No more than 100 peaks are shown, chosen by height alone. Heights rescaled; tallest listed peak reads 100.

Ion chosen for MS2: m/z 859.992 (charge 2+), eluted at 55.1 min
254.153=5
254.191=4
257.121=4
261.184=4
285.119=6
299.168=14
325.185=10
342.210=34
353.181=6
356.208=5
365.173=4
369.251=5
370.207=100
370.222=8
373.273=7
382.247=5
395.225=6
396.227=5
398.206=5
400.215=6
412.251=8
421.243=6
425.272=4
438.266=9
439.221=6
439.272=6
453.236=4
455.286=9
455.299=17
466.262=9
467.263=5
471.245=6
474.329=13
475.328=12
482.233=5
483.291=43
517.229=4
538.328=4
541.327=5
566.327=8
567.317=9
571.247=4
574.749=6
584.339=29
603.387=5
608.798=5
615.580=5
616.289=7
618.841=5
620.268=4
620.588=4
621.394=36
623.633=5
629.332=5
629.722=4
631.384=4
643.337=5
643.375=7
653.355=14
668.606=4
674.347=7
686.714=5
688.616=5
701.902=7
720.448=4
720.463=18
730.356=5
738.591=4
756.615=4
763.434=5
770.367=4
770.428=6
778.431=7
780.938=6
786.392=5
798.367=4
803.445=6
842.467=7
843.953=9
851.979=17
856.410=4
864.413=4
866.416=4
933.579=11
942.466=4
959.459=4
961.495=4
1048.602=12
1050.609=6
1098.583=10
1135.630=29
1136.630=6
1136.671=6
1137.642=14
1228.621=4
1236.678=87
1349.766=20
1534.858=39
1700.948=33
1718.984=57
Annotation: [(474.329, "y4"), (621.394, "y5"), (720.463, "y6"), (933.579, "y8"), (1048.602, "y9"), (1135.630, "y10"), (1236.678, "y11"), (618.841, "y11(2+)"), (1349.766, "y12"), (1534.858, "y14"), (803.445, "y15(2+)"), (299.168, "b3"), (370.207, "b4"), (483.291, "b5"), (584.339, "b6"), (786.392, "b8"), (1098.583, "b11"), (603.387, "y5-H2O"), (701.902, "y13-H2O(2+)"), (353.181, "b4-NH3"), (466.262, "b5-NH3"), (566.327, "b6-H2O"), (567.317, "b6-NH3"), (653.355, "b7-H2O"), (1228.621, "b12-NH3"), (342.210, "a4"), (455.299, "a5"), (467.263, "b5-NH3+i"), (1136.630, "y10+i")]
What it could be:
1) LANALTSDNVVFTLIK | very strong
Modified residues: none | Molecular formula: C78H131N19O24 | Calculated monoisotopic mass: 1717.9614 Da | Intensity explained: 55% | Backbone bonds with an ion: 11 of 15 | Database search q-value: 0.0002 | Precursor neutral mass: 1717.969 Da | Peptide ends: one end was not made by the enzyme | Residues the ladder does not order: N9-V10, T13-K16

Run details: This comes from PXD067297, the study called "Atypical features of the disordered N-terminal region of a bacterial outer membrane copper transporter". Sample: Caulobacter vibrioides NA1000. Sample conditions: strain: NA1000; medium: PYE. The protein sample was treated with trypsin for digestion. The mass spectrometer used for acquisition was timsTOF Pro.